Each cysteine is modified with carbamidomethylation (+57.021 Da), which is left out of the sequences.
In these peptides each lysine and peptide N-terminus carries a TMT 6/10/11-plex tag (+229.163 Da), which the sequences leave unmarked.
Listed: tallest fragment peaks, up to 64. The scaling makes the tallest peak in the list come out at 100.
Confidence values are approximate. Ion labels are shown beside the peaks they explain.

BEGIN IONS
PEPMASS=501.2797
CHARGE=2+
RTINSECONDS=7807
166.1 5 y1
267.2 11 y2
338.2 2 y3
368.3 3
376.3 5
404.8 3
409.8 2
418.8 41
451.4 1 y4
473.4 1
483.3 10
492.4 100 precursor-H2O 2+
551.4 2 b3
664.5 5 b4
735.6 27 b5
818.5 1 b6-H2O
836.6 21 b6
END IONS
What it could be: {"GTYLATF": "99%"}
Modified residues: only the fixed ones | Chemical formula: C45[13C]4H73N8[15N]O13 | Bond coverage: 4 of 6 | Protein's organism: Homo sapiens | Observed mass: 1000.545 Da | Termini: one end was not made by the enzyme | Order not fixed by the main ion series: G1-Y3

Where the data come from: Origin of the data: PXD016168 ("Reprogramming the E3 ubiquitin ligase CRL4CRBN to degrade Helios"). The biological material was derived from Homo sapiens. Sample details: run type: fraction series; strain: Jurkat; material: cells; health: T-cell acute lymphoblastic leukemia cell line; time: 4 hours; tmt channels: vehicle (DMSO) x3, ALV1 1 µM, ALV2 1 µM; fraction: 17. Protein digestion was performed with trypsin. Instrument: Orbitrap Fusion Lumos, CID. Expect fragment mass errors of up to 0.5 m/z.